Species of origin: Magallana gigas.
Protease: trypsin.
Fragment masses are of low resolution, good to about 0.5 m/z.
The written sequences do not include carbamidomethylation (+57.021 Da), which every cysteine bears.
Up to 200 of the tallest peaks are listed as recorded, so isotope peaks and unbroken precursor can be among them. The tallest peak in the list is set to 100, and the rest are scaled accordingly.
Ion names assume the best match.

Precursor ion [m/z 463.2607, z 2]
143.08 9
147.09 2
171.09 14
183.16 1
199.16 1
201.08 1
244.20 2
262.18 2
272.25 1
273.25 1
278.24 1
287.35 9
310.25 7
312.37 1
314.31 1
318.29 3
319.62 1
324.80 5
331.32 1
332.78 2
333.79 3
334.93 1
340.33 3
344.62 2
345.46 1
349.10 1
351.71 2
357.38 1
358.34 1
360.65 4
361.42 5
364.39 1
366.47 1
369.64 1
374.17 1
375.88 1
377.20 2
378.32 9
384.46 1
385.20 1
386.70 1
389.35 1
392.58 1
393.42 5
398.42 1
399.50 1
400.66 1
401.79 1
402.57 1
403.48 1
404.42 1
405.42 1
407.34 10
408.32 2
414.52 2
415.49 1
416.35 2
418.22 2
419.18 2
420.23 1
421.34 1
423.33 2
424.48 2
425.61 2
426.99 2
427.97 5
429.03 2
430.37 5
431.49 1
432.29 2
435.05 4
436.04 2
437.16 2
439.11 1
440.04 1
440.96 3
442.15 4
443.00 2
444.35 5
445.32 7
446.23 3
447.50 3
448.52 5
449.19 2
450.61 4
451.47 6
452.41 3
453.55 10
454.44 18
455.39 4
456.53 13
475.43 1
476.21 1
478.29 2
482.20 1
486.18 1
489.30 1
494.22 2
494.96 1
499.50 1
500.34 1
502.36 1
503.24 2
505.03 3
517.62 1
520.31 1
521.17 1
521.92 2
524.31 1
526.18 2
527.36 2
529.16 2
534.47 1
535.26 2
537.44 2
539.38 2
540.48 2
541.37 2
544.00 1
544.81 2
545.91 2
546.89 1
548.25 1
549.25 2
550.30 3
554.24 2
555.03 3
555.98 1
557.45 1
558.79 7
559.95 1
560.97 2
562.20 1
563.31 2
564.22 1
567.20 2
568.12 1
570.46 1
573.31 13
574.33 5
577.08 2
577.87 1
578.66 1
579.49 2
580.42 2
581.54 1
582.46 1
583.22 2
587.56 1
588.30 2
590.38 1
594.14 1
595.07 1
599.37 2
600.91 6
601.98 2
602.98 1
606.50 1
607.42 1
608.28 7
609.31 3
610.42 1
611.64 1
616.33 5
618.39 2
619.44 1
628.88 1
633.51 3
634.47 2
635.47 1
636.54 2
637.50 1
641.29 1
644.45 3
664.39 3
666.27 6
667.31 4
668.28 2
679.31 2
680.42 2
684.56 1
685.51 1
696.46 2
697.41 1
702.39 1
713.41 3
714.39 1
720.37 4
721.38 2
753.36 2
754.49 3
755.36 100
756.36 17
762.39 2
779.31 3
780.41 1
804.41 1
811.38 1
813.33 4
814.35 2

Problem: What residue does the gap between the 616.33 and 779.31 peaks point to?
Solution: Peak-to-peak difference 162.98; matches tyrosine (Y), residue mass 163.06.

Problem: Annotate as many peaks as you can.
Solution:
* 310.25 = y2
* 494.22 = y4
* 608.28 = y5
* 755.36 = y6
* 378.32 = y6²⁺
* 171.09 = b2
* 432.29 = b4
* 616.33 = b6
* 779.31 = b7
* 143.08 = a2
* 454.44 = parent-H2O²⁺
* 609.31 = y5+i
* 756.36 = y6+i
* 780.41 = b7+i

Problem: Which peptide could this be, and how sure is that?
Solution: AVFNALYK
Estimated confidence: 0.99
Alternative assignments: nothing close

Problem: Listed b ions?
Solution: b2, b4, b6 and b7.

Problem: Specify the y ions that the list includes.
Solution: y2, y4, y5 and y6.

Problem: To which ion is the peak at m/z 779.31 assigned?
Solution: The m/z 779.31 peak is b7, meaning the first 7 residues (AVFNALY), charge 1+.